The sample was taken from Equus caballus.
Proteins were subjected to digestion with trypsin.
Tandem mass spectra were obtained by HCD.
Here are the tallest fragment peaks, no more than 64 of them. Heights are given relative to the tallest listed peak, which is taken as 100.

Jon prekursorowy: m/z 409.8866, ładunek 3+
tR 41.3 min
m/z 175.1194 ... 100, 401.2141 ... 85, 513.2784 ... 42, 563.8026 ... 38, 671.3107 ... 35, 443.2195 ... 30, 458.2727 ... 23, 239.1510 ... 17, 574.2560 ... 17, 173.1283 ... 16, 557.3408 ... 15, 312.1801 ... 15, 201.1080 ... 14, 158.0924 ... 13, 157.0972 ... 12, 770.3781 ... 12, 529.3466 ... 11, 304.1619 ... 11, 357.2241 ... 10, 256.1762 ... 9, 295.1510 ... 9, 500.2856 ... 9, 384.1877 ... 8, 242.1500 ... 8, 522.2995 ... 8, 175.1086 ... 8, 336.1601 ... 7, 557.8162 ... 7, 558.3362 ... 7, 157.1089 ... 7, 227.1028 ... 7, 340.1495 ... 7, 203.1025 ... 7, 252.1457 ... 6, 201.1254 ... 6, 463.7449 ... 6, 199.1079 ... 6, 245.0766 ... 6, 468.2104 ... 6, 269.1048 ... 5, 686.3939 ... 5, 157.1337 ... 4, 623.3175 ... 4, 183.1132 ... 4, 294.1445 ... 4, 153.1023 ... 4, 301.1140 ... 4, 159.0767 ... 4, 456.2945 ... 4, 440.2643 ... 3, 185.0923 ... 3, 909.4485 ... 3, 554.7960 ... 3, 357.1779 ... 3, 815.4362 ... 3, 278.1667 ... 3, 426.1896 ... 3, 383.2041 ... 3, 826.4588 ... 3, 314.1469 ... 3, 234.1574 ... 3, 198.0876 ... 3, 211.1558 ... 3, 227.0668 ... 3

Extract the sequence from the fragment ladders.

The precursor ion at m/z 409.8866 carries charge 3+, so its neutral mass is 1226.638 Da.

We read the y series from the C-terminus, starting from water plus a proton (19.018):
y1 175.1194: +156.1016 = R
y2 312.1801: +137.0607 = H
y3 443.2195: +131.0394 = M
y4 574.2560: +131.0365 = M
y5 671.3107: +97.0547 = P
y6 770.3781: +99.0674 = V
Remaining mass between the last y ion and MH+: 457.27 = a gap that this step does not resolve

b series, reading in from the N-terminus, initial value a proton (1.007):
b2 203.1025: +202.0952 = a gap, perhaps A + M, or C + V, or T + T
b4 458.2727: +255.1702 = a gap, perhaps R + V
b5 557.3408: +99.0681 = V

That gives [202.0952 Da][255.1702 Da]VPMMHR; these steps do not settle the rest.

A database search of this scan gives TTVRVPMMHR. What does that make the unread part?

- TT: calculated 202.095, observed 202.0952
- VR: calculated 255.170, observed 255.1702
Total: 1226.638 Da calculated, 1226.638 Da from the precursor.

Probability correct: 99%
Ions assigned: 157.11 is y1-H2O, 158.09 is y1-NH3, 173.13 is internal TV-CO, 175.11 is a2, 175.12 is y1, 183.11 is internal TV-H2O, 185.09 is b2-H2O, 201.13 is internal TV, 203.10 is b2, 256.18 is internal VR, 269.10 is internal MH, 295.15 is y2-NH3, 312.18 is y2, 336.16 is y5++, 357.22 is internal TVR, 426.19 is y3-NH3, 440.26 is b4-H2O, 443.22 is y3, 456.29 is internal TVRV, 458.27 is b4, 463.74 is y7++, 513.28 is y8++, 529.35 is a5, 554.80 is y9-H2O++, 557.34 is b5, 563.80 is y9++, 574.26 is y4, 671.31 is y5, 770.38 is y6, 909.45 is y7-NH3